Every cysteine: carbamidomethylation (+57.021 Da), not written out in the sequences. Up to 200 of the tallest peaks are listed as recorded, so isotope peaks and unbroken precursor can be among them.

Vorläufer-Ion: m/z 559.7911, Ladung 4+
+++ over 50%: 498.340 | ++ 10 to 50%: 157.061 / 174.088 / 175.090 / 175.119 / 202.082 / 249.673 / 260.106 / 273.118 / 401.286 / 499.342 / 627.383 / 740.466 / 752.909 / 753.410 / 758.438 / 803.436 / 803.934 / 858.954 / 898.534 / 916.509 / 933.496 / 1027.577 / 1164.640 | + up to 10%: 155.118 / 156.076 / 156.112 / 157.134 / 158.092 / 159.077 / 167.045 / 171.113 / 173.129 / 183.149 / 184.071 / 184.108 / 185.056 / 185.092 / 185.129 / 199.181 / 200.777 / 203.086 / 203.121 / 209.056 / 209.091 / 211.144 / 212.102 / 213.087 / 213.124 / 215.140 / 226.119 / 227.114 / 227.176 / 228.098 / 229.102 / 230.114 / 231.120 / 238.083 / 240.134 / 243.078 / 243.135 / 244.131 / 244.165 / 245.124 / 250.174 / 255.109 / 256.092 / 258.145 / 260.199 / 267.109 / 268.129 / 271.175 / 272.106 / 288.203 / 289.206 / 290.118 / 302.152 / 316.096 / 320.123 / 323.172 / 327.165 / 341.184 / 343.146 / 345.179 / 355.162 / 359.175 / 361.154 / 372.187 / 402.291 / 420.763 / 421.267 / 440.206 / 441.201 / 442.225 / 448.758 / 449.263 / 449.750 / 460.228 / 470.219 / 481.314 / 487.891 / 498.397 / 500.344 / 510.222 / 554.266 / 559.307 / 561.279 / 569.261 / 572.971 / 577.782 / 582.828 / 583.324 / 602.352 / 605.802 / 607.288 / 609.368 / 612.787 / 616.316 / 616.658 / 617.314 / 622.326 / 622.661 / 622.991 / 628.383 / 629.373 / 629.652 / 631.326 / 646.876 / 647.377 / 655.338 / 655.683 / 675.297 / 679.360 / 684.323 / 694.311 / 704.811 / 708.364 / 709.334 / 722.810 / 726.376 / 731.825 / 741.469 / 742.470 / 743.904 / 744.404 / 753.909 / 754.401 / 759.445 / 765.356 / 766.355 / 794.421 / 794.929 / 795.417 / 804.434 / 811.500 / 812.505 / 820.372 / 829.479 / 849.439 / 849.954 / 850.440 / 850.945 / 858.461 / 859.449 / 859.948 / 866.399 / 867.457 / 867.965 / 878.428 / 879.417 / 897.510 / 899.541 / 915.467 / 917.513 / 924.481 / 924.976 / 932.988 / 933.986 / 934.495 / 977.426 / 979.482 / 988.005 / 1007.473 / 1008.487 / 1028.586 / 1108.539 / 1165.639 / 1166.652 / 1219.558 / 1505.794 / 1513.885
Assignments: 498.340: y4; 752.909: y13^2; 249.673: y4^2; 499.342: y4 13C; 627.383: y5; 202.082: b2; 174.088: a2; 898.534: y8; 753.410: y13^2 13C; 175.119: y1; 933.496: y16^2 13C; 273.118: b3; 803.436: y14^2; 1027.577: y9; 260.106: int(MQ); 803.934: y14^2 13C; 740.466: y6; 401.286: y3; 858.954: y15-NH3^2; 1164.640: y10; 582.828: y10^2; 288.203: y2; 932.988: y16^2; 899.541: y8 13C; 859.449: y15-NH3^2 13C; 646.876: y11^2; 341.184: int(PDK); 647.377: y11^2 13C; 753.909: y13^2 13C2; 361.154: int(MQT); 159.077: int(SA); 811.500: y7; 157.134: int(AL-CO); 1165.639: y10 13C; 171.113: int(AV); 255.109: b3-H2O; 804.434: y14^2 13C2; 258.145: int(SAV); 250.174: y4^2 13C; 183.149: int(PL-CO); 867.457: y15^2; 1028.586: y9 13C; 609.368: y5-H2O; 628.383: y5 13C; 481.314: y4-NH3; 741.469: y6 13C; 230.114: int(QT); 812.505: y7 13C; 867.965: y15^2 13C; 372.187: b4; 743.904: y13-H2O^2; 185.056: b2-NH3; 858.461: y15-H2O^2; 213.087: int(PD); 199.181: int(LL-CO); 256.092: b3-NH3; 240.134: int(SAV-H2O); 794.929: y14-NH3^2; 622.991: y16^3 13C2; 355.162: b4-NH3; 583.324: y10^2 13C; 924.976: y16-NH3^2 13C; 859.948: y15-NH3^2 13C2; 500.344: y4 13C2; 694.311: int(PDKHES); 744.404: y13-H2O^2 13C; 211.144: int(PL); 622.326: y16^3; 267.109: int(HE); 244.131: int(DK); 924.481: y16-NH3^2; 1166.652: y10 13C2; 794.421: y14-H2O^2; 212.102: int(QT-H2O); 622.661: y16^3 13C; 402.291: y3 13C; 184.071: b2-H2O; 227.176: int(LL); 243.135: int(LE); 215.140: int(LE-CO); 742.470: y6 13C2; 343.146: int(MQT-H2O); 704.811: b13-NH3^2; 185.129: int(AL); 327.165: int(QTP); 302.152: int(AVM); 185.092: int(PD-CO); 359.175: int(VMQ); 289.206: y2 13C; 271.175: y2-NH3; 158.092: y1-NH3; 245.124: a3
What it could be:
- NSAVMQTPDKHESALEPLLR (high)
Mods: none; Elemental formula: C95H158N28O32S; Monoisotopic mass: 2235.1318 Da; Bonds covered: 17 of 19; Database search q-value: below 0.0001; Protein: BRO1 domain-containing protein (NEMVEDRAFT_v1g181204, A7RRP2); Neutral mass: 2235.135 Da; Order taken from the database: N1-S2, P8-D9

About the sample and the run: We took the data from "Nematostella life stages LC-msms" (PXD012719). Biological source: Nematostella vectensis. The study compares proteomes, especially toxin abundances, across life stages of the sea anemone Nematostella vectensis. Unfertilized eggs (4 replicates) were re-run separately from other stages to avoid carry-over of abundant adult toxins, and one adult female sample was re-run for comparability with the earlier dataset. Proteins were cut into peptides with trypsin. Precursors were fragmented using HCD; instrument: Q Exactive.